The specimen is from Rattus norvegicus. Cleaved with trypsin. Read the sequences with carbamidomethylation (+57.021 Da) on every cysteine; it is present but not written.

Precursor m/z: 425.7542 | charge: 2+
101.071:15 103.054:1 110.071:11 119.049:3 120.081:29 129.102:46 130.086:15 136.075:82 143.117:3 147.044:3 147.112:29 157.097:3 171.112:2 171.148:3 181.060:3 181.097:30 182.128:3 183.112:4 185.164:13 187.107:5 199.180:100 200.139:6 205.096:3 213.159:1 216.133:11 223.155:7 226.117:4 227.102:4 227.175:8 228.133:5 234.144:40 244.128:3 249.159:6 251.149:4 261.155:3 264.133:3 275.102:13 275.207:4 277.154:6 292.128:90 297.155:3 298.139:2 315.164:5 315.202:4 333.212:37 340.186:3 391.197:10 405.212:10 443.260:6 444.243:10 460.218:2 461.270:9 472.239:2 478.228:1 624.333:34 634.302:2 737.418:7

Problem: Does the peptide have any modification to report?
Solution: Negative.

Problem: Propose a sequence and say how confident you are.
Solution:
#1 LIYQVSK (confidence 99%)

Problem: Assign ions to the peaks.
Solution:
199.18: a2
292.13: int. YQ
136.08: imm(Y)
129.10: y1-H2O
234.14: y2
333.21: y3
624.33: y5
147.11: y1
130.09: y1-NH3
101.07: imm(Q)
216.13: y2-H2O
405.21: int. IYQ
391.20: int. YQV
444.24: y4-NH3
461.27: y4
227.18: b2
737.42: y6
443.26: y4-H2O
200.14: int. QV-CO
249.16: int. IY-CO
277.15: int. IY
187.11: int. VS
228.13: int. QV
315.16: int. QVS
315.20: y3-H2O
264.13: int. YQ-CO
297.16: int. QVS-H2O
478.23: int. YQVS

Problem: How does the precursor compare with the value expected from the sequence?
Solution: Calc. m/z 425.7553, error -2.5 ppm.

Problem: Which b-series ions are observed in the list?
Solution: b2.

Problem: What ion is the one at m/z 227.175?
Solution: m/z 227.175 = b2; the first 2 residues (LI), charge 1+.